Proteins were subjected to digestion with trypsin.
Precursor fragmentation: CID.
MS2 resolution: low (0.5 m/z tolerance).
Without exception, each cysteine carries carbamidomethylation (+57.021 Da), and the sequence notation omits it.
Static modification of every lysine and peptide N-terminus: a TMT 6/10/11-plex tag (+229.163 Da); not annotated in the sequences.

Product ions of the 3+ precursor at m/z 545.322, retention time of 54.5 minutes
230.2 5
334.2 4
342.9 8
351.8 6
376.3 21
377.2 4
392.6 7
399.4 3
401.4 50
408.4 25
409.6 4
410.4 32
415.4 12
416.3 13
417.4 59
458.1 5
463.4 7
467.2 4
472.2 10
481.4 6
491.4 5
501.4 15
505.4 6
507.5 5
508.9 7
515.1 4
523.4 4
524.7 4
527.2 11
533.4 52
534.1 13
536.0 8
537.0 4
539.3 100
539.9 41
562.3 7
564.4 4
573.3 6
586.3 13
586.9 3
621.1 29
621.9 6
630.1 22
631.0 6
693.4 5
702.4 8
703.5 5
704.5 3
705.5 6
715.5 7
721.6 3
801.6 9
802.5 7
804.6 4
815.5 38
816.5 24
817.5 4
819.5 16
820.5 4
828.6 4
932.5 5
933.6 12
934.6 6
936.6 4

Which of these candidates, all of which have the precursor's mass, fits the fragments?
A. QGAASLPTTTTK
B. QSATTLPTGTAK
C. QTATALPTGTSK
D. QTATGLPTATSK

C; QTATALPTGTSK. Number of matched b and y ions: 3 for A, 2 for B, 11 for C and 6 for D.

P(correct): 99%
Peak identities: 376.3 (y1); 463.4 (y2); 564.4 (y3); 819.5 (y6); 410.4 (y6^2); 932.5 (y7); 702.4 (b5); 815.5 (b6); 408.4 (b6^2); 536.0 (b9^2); 586.3 (b10^2); 401.4 (y6-H2O^2); 621.1 (b11-H2O^2); 630.1 (b11^2 or y11-H2O^2); 539.3 (prec-H2O^3); 377.2 (y1 M+1); 816.5 (b6 M+1); 820.5 (y6 M+1)